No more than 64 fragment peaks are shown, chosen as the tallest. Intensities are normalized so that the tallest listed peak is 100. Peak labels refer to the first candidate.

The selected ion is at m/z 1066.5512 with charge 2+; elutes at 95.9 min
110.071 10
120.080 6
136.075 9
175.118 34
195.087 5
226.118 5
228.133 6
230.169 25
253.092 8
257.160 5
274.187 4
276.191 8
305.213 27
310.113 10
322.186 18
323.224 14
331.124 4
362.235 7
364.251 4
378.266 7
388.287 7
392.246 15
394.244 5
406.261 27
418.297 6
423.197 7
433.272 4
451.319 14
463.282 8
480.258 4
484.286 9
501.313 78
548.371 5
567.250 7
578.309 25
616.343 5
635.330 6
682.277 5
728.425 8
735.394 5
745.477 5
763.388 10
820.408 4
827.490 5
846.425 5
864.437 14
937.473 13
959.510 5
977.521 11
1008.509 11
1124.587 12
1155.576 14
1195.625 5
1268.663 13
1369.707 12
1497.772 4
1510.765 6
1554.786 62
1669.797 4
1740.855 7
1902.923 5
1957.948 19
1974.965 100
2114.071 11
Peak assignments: {"175.118": "y1", "274.187": "y2", "501.313": "y4", "616.343": "y5", "937.473": "y8", "1008.509": "y9", "1155.576": "y10", "1268.663": "y11", "1369.707": "y12", "1497.772": "y13", "1554.786": "y14", "1740.855": "y16", "392.246": "b1", "463.282": "b2", "578.309": "b3", "635.330": "b4", "763.388": "b5", "864.437": "b6", "977.521": "b7", "1124.587": "b8", "1195.625": "b9", "257.160": "y2-NH3", "484.286": "y4-NH3", "846.425": "b6-H2O", "959.510": "b7-H2O", "364.251": "a1", "735.394": "a5", "228.133": "internal NL", "331.124": "internal TDN", "120.080": "Imm-F", "136.075": "Imm-Y", "305.213": "intact tag"}
Putative peptide: [+304.2071]-SADGQTLFAGYTDNLVR (confident, 99%)
PTMs: a TMTpro tag on the N-terminus | Calculated mass: 2131.0870 Da | Precursor mass error: +0.4 ppm | Explained intensity: 54% | Backbone bonds with an ion: 13 of 16 | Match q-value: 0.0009 | Organism: Mus musculus | Observed mass: 2131.088 Da | Peptide ends: one end was not made by the enzyme | Order not fixed by the main ion series: G10-T12, N14-L15

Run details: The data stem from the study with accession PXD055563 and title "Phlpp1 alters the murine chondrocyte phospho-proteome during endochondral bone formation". Sampled organism(s): Mus musculus. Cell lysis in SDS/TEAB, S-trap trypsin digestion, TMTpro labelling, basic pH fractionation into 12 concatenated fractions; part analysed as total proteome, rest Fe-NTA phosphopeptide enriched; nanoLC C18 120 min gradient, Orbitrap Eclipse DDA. The sample: material: chondrocytes; extract: total protein (unenriched); fraction: 02. The peptides result from digestion with trypsin.